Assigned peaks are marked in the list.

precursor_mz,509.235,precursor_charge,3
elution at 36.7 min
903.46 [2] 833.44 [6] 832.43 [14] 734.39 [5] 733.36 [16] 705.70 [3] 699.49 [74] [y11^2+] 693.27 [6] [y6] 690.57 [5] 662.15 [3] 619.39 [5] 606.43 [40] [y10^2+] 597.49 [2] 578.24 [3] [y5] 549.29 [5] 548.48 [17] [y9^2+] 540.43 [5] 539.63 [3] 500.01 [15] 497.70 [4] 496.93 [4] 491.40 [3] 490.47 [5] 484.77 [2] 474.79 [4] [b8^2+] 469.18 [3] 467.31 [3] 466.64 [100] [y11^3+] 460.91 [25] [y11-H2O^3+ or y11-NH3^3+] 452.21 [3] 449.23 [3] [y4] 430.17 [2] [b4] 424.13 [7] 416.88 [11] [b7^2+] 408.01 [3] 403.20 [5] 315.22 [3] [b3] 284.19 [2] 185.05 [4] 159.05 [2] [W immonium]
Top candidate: GAWDQKFDESNTK (prob. 0.99)
Formula: C66H96N18O24
Matched intensity: 68%
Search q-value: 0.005
Order not shown by the fragments: G1-A2, Q5-F7, S10-K13

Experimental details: Proteolysis was carried out with trypsin. Fragmentation was carried out by CID, with LTQ Orbitrap Velos as the instrument. The fragment scans are low resolution (about ±0.5 m/z).